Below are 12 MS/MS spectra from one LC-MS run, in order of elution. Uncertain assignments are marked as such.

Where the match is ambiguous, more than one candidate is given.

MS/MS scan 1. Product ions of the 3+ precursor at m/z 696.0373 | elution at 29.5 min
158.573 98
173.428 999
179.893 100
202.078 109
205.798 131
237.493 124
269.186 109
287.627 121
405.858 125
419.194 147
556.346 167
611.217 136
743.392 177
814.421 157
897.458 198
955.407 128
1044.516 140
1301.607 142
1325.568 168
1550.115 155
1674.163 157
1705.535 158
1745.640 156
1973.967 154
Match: IRDQMVATEQEKTPLQAK
Est. probability: 90%
Molecular formula: C88H152N26O30S; Monoisotopic mass: 2085.0888 Da; Intensity explained: 23%; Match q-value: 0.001; From protein: Calcium-transporting ATPase (atp2a1l, A0A1S3NFL1); Position in protein: 235-252
Explained peaks: y5 = 556.346; b6 = 743.392; b7 = 814.421; b9 = 1044.516; b11 = 1301.607; b8-H2O = 897.458

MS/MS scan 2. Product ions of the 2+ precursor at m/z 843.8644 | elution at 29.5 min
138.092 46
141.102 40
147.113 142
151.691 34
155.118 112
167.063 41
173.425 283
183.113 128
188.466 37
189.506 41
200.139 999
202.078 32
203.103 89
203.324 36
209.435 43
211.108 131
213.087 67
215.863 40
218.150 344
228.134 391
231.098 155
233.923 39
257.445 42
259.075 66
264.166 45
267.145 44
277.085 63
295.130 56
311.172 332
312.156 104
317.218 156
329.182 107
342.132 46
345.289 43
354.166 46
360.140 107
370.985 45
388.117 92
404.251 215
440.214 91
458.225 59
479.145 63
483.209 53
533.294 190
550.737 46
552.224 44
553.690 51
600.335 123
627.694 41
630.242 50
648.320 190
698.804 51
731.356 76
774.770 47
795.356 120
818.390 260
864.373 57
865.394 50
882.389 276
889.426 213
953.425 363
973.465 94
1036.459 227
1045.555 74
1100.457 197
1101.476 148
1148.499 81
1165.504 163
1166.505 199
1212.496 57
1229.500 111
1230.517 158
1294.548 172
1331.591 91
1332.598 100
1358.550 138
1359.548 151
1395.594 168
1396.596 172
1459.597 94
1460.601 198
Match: NLTEEM[Oxidation]ASM[Oxidation]DESVAK
Est. probability: 98%
Molecular formula: C66H111N17O30S2; Monoisotopic mass: 1685.7124 Da; Intensity explained: 72%; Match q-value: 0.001
Explained peaks: y1 = 147.113; y2 = 218.150; y3 = 317.218; y4 = 404.251; y5 = 533.294; y6 = 648.320; y7 = 795.356; y8 = 882.389; y9 = 953.425; y10 = 1100.457; y10++ = 550.737; y11 = 1229.500; y12 = 1358.550; y13 = 1459.597; b2 = 228.134; b3 = 329.182; b4 = 458.225; y7-CH4SO = 731.356; y8-CH4SO = 818.390; y8-H2O = 864.373; y9-CH4SO = 889.426; y10-CH4SO = 1036.459; y11-CH4SO = 1165.504; y12-CH4SO = 1294.548; y13-CH4SO = 1395.594; b2-NH3 = 211.108; b3-H2O = 311.172; b3-NH3 = 312.156; b4-H2O = 440.214; a2 = 200.139; TE-CO internal = 203.103; TE-H2O internal = 213.087; TE internal = 231.098; EM[Oxidation]-H2O internal = 259.075; EM[Oxidation] internal = 277.085; TEE-H2O internal = 342.132; TEE internal = 360.140; SM[Oxidation]DE internal = 479.145; y11-CH4SO isotope = 1166.505; y12 isotope = 1359.548; y13-CH4SO isotope = 1396.596

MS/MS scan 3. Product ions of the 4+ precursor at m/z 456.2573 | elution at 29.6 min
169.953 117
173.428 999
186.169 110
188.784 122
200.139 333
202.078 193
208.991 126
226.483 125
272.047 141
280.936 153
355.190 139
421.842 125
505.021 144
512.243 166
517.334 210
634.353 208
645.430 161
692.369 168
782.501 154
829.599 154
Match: VLNIDHLNEEKLKEK
Est. probability: 90%
Molecular formula: C80H136N22O26; Monoisotopic mass: 1820.9996 Da; Intensity explained: 18%; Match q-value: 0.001
Explained peaks: y4 = 517.334; y5 = 645.430; y10++ = 634.353; b6 = 692.369

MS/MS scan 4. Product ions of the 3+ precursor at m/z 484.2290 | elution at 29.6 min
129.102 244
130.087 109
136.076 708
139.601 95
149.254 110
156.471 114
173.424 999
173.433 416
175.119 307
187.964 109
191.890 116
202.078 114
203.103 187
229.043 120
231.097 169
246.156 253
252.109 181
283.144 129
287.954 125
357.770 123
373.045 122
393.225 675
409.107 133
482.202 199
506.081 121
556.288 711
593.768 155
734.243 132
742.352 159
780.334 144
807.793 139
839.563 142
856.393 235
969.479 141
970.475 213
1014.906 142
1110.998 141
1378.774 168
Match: TENHINGEYFAR
Est. probability: 99%
Molecular formula: C63H91N19O21; Monoisotopic mass: 1449.6637 Da; Intensity explained: 46%; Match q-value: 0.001; From protein: AMP deaminase (ampd1, B5DFU7); Position in protein: 388-399
Explained peaks: y1 = 175.119; y2 = 246.156; y3 = 393.225; y4 = 556.288; y6 = 742.352; y7 = 856.393; y8 = 969.479; b2 = 231.097; b4 = 482.202; a2 = 203.103; NH internal = 252.109; Imm-Y = 136.076

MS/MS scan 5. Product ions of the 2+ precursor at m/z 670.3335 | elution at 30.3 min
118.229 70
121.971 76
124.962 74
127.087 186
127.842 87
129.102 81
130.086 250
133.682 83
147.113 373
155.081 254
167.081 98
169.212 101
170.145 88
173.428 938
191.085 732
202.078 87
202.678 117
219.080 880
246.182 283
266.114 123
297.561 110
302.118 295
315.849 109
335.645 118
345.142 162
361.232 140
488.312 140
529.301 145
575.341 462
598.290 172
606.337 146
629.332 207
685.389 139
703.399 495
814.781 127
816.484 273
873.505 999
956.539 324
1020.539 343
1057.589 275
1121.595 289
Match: M[Oxidation]ATM[Oxidation]GIQSEIVK
Est. probability: 99%
Molecular formula: C55H98N14O20S2; Monoisotopic mass: 1338.6523 Da; Intensity explained: 67%; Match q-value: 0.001
Explained peaks: y1 = 147.113; y2 = 246.182; y4 = 488.312; y5 = 575.341; y6 = 703.399; y7 = 816.484; y8 = 873.505; y9 = 1020.539; y10 = 1121.595; b2 = 219.080; y1-H2O = 129.102; y1-NH3 = 130.086; y6-H2O = 685.389; y9-CH4SO = 956.539; y10-CH4SO = 1057.589; b2-CH4SO = 155.081; b3-H2O = 302.118; a2 = 191.085; QSE internal = 345.142

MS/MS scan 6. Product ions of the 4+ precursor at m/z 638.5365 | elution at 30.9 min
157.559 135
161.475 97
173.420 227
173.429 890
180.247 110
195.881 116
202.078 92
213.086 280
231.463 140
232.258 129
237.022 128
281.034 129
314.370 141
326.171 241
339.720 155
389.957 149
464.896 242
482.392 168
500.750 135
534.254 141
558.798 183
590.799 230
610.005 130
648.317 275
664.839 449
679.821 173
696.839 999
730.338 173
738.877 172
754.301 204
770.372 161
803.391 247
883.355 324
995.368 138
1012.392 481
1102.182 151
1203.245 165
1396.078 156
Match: M[Oxidation]KFSDEEEFPDLSLHNNHM[Oxidation]AK
Est. probability: 90%
Molecular formula: C109H163N29O38S2; Monoisotopic mass: 2550.1155 Da; Intensity explained: 52%; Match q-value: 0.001; From protein: creatine kinase (ckm1, B5DGN9); Position in protein: 11-31
Explained peaks: y6 = 730.338; y9++ = 534.254; y10++ = 590.799; y11++ = 648.317; y12++ = 696.839; y12+++ = 464.896; y13++ = 770.372; b6 = 754.301; b7 = 883.355; b8 = 1012.392; y7-CH4SO = 803.391; y10-CH4SO++ = 558.798; y12-CH4SO++ = 664.839; b8-NH3 = 995.368; PDL internal = 326.171

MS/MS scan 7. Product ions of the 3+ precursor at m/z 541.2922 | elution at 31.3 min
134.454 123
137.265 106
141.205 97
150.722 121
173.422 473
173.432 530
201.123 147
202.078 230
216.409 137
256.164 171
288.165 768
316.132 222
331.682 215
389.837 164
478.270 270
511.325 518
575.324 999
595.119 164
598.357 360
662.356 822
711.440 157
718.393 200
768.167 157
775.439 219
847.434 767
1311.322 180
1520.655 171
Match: VKGGAFTGEISPAM[Oxidation]IK
Est. probability: 90%
Molecular formula: C72H120N18O22S; Monoisotopic mass: 1620.8545 Da; Intensity explained: 69%; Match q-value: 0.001
Explained peaks: y4 = 478.270; y5 = 575.324; y5++ = 288.165; y6 = 662.356; y6++ = 331.682; y7 = 775.439; b8 = 718.393; b9 = 847.434; y5-CH4SO = 511.325; y5-CH4SO++ = 256.164; y6-CH4SO = 598.357; y7-CH4SO = 711.440; IS internal = 201.123; PAM[Oxidation] internal = 316.132

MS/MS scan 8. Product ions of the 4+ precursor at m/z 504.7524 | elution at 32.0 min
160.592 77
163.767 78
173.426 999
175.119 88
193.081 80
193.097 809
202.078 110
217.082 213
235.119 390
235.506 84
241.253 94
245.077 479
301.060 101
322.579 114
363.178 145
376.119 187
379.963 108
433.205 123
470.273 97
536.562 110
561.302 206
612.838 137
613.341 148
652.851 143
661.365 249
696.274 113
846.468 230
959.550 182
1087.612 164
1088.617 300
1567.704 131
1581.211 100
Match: GYDEMVPHQISVVKEER
Est. probability: 99%
Molecular formula: C87H138N24O29S; Monoisotopic mass: 2014.9782 Da; Intensity explained: 43%; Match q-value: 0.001
Explained peaks: y1 = 175.119; y3 = 433.205; y4 = 561.302; y7 = 846.468; y8 = 959.550; y9 = 1087.612; y10++ = 612.838; y11++ = 661.365; y11-NH3++ = 652.851; a2 = 193.097; PHQ internal = 363.178; DEM internal = 376.119; y10++ isotope = 613.341

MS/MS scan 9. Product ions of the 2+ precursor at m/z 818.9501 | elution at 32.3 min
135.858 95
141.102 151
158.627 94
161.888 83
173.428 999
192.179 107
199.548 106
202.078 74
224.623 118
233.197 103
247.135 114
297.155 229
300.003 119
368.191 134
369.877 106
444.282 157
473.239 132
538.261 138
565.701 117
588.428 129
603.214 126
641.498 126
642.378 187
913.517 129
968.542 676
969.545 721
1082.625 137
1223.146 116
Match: APAQTSIPQTPTPSLK
Est. probability: 90%
Molecular formula: C72H121N19O24; Monoisotopic mass: 1635.8832 Da; Intensity explained: 43%; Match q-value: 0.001; From protein: LOW QUALITY PROTEIN: myomesin-2 (LOC106587535, A0A1S3PV04); Position in protein: 1436-1451
Explained peaks: y4 = 444.282; y6 = 642.378; y9 = 968.542; b4 = 368.191; b6-H2O = 538.261; a2 = 141.102; PAQ internal = 297.155; y9 isotope = 969.545

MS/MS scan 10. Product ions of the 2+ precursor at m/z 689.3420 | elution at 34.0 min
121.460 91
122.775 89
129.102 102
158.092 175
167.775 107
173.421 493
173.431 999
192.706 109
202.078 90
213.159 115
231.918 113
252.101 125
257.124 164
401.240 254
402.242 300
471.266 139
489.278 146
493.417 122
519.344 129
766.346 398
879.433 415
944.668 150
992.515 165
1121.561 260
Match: NAAEILNEANYR
Est. probability: 90%
Molecular formula: C58H92N18O21; Monoisotopic mass: 1376.6684 Da; Intensity explained: 30%; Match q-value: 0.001; From protein: Nebulin isoform X1 (LOC100194727, A0ABM3DPL0); Position in protein: 3905-3916
Explained peaks: y6 = 766.346; y7 = 879.433; y8 = 992.515; y9 = 1121.561; b3 = 257.124; a2 = 158.092

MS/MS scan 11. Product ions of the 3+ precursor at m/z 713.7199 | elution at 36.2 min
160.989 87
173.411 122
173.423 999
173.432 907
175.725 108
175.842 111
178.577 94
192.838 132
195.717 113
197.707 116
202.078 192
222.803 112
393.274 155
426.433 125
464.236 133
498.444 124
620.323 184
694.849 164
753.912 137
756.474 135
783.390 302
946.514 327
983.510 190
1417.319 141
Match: VLDRPGPPGGPISIYGVTSEK
Est. probability: 90%
Molecular formula: C96H155N25O30; Monoisotopic mass: 2138.1372 Da; Intensity explained: 22%; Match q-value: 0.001
Explained peaks: y4 = 464.236; y6 = 620.323; y7 = 783.390; y9 = 983.510; b10 = 946.514

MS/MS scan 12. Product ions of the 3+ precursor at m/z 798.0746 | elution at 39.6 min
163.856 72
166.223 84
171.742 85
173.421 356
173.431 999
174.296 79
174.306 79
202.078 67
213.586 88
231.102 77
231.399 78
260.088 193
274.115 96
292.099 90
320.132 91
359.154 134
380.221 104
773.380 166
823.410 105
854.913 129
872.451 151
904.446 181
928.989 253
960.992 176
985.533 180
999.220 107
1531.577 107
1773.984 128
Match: SGDVIIVVTGWRPGPGYTNTM[Oxidation]R
Est. probability: 55%
Explained peaks: y15++ = 854.913; y16++ = 904.446; y17++ = 960.992; b3 = 260.088; b4 = 359.154; y16-CH4SO++ = 872.451; y17-CH4SO++ = 928.989

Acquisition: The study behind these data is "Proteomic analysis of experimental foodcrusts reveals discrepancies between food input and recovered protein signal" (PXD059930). Protease: trypsin. Mass spectrometer: Orbitrap Fusion. Fragmentation method: HCD.